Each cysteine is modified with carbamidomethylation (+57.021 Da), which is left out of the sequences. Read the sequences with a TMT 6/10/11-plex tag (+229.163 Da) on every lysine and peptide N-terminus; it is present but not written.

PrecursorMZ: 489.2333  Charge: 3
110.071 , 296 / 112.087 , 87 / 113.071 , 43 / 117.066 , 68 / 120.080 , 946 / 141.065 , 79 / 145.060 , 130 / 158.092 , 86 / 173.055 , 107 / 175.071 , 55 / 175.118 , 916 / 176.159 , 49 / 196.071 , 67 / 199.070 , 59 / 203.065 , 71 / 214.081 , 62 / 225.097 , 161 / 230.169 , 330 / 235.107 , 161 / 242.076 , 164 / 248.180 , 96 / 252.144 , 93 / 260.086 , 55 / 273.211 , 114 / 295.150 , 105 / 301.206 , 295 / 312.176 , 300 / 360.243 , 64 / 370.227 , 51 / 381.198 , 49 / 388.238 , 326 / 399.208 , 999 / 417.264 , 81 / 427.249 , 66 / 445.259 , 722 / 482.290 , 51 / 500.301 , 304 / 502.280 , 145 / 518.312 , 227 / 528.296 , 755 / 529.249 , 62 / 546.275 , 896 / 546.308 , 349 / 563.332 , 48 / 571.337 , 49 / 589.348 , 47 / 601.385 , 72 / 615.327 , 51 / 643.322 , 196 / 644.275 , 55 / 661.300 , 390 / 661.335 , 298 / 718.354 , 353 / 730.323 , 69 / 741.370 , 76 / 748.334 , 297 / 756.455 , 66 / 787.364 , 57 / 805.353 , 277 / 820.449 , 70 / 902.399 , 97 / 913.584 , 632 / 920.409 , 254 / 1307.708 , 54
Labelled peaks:
399.208 y3
120.080 immonium F
175.118 y1
546.275 y4
528.296 b4-18
445.259 b3
661.300 y5
718.354 b6
546.308 b4
230.169 cleaved tag
388.238 b2
312.176 y2
661.335 b5
748.334 y6
110.071 immonium H
301.206 b1
805.353 y7
920.409 b8
518.312 a4
643.322 b5-18
242.076 int. DGS-18
225.097 int. SH
235.107 int. FS
145.060 int. SG
273.211 a1
173.055 int. DG
295.150 y2-17
902.399 b8-18
112.087 immonium R-17
158.092 y1-17
417.264 a3
203.065 int. SD
730.323 y6-18
117.066 int. SG-28
427.249 b3-18
360.243 a2
529.249 y4-17
175.071 int. SD-28
644.275 y5-17
260.086 int. DGS
370.227 b2-18
381.198 y3-18
Top candidate: ASGTDGSDFSHR
Match probability: 0.99
Theoretical neutral mass: 1464.6796 Da
Explained intensity: 83%
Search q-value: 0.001
From protein: Uncharacterized protein (NEMVEDRAFT_v1g247702, A7SVU8)
Protein positions: 9-20

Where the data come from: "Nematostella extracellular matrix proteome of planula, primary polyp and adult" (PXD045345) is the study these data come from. Taxon: Nematostella vectensis. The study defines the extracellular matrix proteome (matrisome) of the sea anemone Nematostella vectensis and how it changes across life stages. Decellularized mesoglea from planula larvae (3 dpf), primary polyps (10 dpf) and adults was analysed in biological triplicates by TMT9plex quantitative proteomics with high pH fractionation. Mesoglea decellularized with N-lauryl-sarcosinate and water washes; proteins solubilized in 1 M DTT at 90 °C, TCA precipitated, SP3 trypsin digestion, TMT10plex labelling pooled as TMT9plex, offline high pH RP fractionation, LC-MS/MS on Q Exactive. Sample conditions: material: decellularized mesoglea (extracellular matrix). The peptides result from digestion with trypsin. The spectra were recorded on Q Exactive.